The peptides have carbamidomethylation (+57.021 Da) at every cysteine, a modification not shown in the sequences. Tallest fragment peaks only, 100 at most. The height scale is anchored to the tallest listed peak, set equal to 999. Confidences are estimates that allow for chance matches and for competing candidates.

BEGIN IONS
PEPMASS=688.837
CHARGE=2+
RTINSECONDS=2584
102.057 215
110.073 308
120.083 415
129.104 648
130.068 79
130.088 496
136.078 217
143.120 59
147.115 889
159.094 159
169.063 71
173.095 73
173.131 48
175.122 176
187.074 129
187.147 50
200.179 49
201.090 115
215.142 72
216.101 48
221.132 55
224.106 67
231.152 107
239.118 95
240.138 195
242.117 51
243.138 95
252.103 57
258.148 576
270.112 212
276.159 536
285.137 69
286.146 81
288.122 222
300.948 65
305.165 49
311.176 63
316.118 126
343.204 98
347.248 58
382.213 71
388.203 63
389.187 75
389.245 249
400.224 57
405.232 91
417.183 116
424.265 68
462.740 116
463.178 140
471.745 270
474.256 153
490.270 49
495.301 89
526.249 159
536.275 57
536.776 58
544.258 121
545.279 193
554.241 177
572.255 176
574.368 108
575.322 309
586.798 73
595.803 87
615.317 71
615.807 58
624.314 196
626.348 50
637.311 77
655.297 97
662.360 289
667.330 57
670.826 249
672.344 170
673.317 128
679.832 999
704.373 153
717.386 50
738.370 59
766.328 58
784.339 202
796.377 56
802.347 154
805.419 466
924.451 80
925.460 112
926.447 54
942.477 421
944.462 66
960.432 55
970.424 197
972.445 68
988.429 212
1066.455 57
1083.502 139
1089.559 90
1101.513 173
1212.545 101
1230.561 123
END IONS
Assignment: EGTFHTEWLEK - near certain, 99%
Modifications: none
Molecular formula: C63H89N15O20
Bond coverage: 10 of 10
From protein: 6-phosphogluconate dehydrogenase, decarboxylating (gndA, A0A1D2LDY5)
Protein positions: 461-471
Measured neutral mass: 1375.659 Da
Ions assigned:
147.115  y1
276.159  y2
389.245  y3
575.322  y4
704.373  y5
805.419  y6
942.477  y7
471.745  y7^2
1089.559  y8
545.279  y8^2
595.803  y9^2
624.314  y10^2
187.074  b2
288.122  b3
572.255  b5
802.347  b7
988.429  b8
1101.513  b9
1230.561  b10
129.104  y1-H2O
130.088  y1-NH3
258.148  y2-H2O
925.460  y7-NH3
462.740  y7-H2O^2
536.275  y8-H2O^2
586.798  y9-H2O^2
615.807  y10-NH3^2
169.063  b2-H2O
270.112  b3-H2O
417.183  b4-H2O
554.241  b5-H2O
655.297  b6-H2O
784.339  b7-H2O
970.424  b8-H2O
1083.502  b9-H2O
1212.545  b10-H2O
102.057  a1
544.258  a5
960.432  a8
679.832  p-H2O^2
215.142  int LE-CO
239.118  int HT
243.138  int LE
285.137  int FH
110.073  H immonium
120.083  F immonium
159.094  W immonium
536.776  y8-H2O^2 M+1

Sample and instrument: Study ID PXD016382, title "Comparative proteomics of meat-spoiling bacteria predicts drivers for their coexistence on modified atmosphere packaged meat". Experimental condition: material: bacterial cells; medium: meat simulation medium; time: exponential growth phase. Digestion: trypsin. MS2 spectra: HCD, acquired on Q Exactive HF-X.